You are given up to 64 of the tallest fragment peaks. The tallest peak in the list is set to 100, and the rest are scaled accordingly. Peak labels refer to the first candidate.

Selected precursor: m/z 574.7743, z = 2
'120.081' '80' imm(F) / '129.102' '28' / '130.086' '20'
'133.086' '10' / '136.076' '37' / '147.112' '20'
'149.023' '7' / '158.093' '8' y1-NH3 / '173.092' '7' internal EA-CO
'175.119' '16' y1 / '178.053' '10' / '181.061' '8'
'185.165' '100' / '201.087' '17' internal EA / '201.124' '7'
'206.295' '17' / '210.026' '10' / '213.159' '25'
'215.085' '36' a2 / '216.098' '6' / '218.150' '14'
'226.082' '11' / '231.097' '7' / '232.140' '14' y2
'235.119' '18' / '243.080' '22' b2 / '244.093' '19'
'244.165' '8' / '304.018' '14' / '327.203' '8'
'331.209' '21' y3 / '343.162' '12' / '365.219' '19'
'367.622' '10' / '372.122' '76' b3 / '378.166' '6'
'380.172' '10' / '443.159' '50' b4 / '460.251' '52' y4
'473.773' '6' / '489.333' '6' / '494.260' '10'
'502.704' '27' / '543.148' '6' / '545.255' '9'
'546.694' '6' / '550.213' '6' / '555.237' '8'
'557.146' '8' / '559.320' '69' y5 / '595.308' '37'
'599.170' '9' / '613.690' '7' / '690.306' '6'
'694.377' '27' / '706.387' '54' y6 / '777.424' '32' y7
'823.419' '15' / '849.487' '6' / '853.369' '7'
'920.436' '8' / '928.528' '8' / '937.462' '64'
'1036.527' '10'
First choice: C[Pyro-carbamidomethyl]VEAFVEVGR (75%)
Neutral mass: 1147.534 Da

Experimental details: Sample: Homo sapiens. The sample: material: oocyte (single cell); time: metaphase II; treatment: in vitro maturation. Protein cleavage by trypsin. The peptide ions were fragmented by HCD; the mass spectrometer was Q Exactive HF.